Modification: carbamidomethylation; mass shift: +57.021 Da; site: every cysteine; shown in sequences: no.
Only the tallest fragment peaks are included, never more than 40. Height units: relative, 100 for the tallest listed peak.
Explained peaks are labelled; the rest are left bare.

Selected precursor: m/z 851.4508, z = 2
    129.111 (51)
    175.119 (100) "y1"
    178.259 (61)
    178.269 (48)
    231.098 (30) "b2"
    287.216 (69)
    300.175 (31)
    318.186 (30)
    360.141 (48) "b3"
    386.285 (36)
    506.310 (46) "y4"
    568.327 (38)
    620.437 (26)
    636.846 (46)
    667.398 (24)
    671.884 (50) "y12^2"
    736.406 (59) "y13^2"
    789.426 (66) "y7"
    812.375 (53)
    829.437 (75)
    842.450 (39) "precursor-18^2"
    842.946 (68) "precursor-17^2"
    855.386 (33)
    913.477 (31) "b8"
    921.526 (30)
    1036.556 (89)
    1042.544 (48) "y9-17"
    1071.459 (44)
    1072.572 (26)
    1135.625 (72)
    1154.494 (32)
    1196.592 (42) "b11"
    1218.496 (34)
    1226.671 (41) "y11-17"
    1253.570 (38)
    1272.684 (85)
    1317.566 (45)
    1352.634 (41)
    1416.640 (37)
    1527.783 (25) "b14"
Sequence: TEEVAINRPGEAFLR (prob. 0.90)
PTMs: none; Bonds covered: 5 of 14; Organism: Rhizobium etli; Stretches of unproven order: T1-E2, V4-R8, P9-E11, A12-L14

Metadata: The material is from Rhizobium etli CFN 42. Sample conditions: strain: CFN42; material: free-living cells; setting: free-living culture; time: 6 h growth; medium: minimal medium with ammonium chloride and succinate. The protease used was trypsin. Measured on LTQ (HCD).